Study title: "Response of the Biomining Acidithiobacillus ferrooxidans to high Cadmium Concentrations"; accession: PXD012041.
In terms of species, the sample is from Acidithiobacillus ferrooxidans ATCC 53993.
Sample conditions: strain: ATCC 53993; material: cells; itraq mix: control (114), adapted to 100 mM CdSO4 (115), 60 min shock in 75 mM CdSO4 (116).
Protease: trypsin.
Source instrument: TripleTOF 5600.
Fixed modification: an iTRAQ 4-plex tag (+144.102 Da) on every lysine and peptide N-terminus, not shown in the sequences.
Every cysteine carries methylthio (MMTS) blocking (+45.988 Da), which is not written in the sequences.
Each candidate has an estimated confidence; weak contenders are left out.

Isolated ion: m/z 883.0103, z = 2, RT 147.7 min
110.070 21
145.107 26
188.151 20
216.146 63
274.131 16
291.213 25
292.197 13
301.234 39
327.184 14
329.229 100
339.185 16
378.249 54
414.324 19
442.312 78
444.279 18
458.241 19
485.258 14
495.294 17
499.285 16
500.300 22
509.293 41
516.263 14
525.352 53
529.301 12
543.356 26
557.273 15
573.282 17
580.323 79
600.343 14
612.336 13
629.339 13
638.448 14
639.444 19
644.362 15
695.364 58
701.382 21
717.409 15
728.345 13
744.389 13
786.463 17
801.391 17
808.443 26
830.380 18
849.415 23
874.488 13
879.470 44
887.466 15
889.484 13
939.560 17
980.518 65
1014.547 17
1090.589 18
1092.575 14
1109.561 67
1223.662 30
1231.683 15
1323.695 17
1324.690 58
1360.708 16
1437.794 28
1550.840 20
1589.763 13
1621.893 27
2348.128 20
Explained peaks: 291.213 (y1 +K), 378.249 (y2 +S), 509.293 (y3 +M), 580.323 (y4 +A), 695.364 (y5 +D), 808.443 (y6 +I), 879.470 (y7 +A), 980.518 (y8 +T), 1109.561 (y9 +E), 1323.695 (y11 +TL), 216.146 (b1 +A), 329.229 (b2 +I), 442.312 (b3 +I), 543.356 (b4 +T), 525.352 (b4-H2O), 638.448 (b5-H2O), 939.560 (b8-H2O), 188.151 (a1), 301.234 (a2), 414.324 (a3), 874.488 (p-NH3 2+)
Potential peptides:
- AIITLETAIDAMSK: 0.99
Modifications: only the fixed ones
Formula: C72[13C]6H137N17[15N]2O24S
Calculated monoisotopic mass: 1763.9947 Da
Error: +6.4 ppm
Intensity explained: 54%
Backbone bonds with an ion: 13 of 13
Source protein: Uncharacterized protein (DN052_10295, A0A2W1K275)
Position in protein: 70-83
Protein's organism: Acidithiobacillus ferrooxidans
Order not shown by the fragments: none